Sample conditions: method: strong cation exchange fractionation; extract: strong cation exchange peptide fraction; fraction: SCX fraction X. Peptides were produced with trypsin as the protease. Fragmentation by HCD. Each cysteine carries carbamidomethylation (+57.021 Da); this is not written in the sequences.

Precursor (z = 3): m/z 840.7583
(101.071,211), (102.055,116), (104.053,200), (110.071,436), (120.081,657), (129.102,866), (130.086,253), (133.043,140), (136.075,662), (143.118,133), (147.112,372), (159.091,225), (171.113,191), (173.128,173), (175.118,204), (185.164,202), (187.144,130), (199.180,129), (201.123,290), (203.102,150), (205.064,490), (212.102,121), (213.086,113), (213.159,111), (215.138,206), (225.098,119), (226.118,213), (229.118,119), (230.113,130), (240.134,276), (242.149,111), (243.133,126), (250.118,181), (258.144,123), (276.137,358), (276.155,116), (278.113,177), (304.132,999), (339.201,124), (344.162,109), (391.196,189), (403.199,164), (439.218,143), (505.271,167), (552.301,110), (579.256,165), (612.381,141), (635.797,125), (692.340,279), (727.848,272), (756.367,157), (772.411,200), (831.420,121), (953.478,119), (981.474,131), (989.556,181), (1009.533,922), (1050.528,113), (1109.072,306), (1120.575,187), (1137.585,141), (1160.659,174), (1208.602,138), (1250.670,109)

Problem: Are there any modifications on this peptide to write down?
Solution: Yes, namely oxidation on M1.

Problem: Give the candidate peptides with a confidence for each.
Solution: M[+15.9949]GVVECAKHELLQPFNVLYEK - 0.99

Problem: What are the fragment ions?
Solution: 101.071: imm Q, 102.055: imm E, 104.053: imm M, 110.071: imm H, 120.081: imm F, 129.102: y1-H2O, 130.086: y1-NH3, 133.043: imm C(cam), 136.075: imm Y, 147.112: y1, 185.164: int(VL-CO), 201.123: int(VE-CO), 205.064: b2, 213.159: int(VL), 215.138: int(EL-CO), 226.118: int(QP), 229.118: int(VE), 240.134: b3-CH4SO, 242.149: int(LQ), 243.133: int(EL), 258.144: y2-H2O, 276.137: a3, 276.155: y2, 304.132: b3, 339.201: b4-CH4SO, 403.199: b4, 439.218: y3, 505.271: y8^2+, 552.301: y4, 579.256: b10^2+, 635.797: b11^2+, 692.340: b12^2+, 756.367: b13^2+, 1009.533: y8, 1050.528: y17-H2O^2+, 1109.072: y18^2+, 1120.575: y9-NH3, 1137.585: y9, 1250.670: y10

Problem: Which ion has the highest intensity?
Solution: Ion: b3. m/z: 304.132. Corresponds to the first 3 residues (MGV), charge 1+.